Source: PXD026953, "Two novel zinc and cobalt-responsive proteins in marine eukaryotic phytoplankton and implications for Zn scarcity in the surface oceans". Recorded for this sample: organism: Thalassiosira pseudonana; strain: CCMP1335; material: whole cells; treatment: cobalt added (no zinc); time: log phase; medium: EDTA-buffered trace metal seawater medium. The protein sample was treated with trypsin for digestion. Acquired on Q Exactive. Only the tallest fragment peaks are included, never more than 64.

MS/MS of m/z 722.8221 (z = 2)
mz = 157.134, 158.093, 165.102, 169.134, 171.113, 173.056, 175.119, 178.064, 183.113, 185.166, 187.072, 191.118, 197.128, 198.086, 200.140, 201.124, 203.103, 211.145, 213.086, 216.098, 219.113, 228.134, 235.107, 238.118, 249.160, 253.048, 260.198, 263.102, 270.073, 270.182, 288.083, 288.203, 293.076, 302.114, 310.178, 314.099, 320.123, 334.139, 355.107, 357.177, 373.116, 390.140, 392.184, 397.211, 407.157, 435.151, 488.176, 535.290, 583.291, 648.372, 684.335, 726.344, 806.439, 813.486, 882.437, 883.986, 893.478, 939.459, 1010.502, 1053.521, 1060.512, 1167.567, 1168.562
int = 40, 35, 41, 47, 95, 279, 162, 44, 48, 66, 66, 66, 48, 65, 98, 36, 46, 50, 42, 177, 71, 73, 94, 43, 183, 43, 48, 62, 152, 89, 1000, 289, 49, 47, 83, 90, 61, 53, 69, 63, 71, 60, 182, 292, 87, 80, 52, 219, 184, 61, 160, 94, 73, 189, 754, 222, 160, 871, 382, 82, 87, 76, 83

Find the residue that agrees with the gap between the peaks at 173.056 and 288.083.
The difference is 115.027, which corresponds to aspartate (D), residue mass 115.027.

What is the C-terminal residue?
Lysine, i.e. K.

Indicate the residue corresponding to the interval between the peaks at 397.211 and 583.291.
Subtraction gives 186.080, which matches the residue mass of tryptophan (W) (186.079).

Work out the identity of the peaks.
310.18 -> y2 +YK, 397.21 -> y3 +S, 583.29 -> y4 +W, 684.34 -> y5 +T, 882.44 -> y7 +PT, 939.46 -> y8 +G, 1010.50 -> y9 +A, 173.06 -> b2 +DG, 288.08 -> b3 +D, 435.15 -> b4 +F, 270.07 -> b3-H2O, 488.18 -> b5-H2O, 407.16 -> a4, 191.12 -> int. FA-CO, 203.10 -> int. TT, 219.11 -> int. FA, 235.11 -> int. DF-CO, 263.10 -> int. DF, 320.12 -> int. GDF, 334.14 -> int. DFA, 357.18 -> int. GPTT

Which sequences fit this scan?
DGDFAGPTTWSYK
Conf.: near certain, 99%

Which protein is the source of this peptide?
Uncharacterized protein (THAPSDRAFT_22994, B8C575, Thalassiosira pseudonana), residues 248 to 260.

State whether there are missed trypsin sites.
None present.

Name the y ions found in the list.
y2, y3, y4, y5, y7, y8 and y9.

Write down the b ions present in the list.
b2, b3 and b4.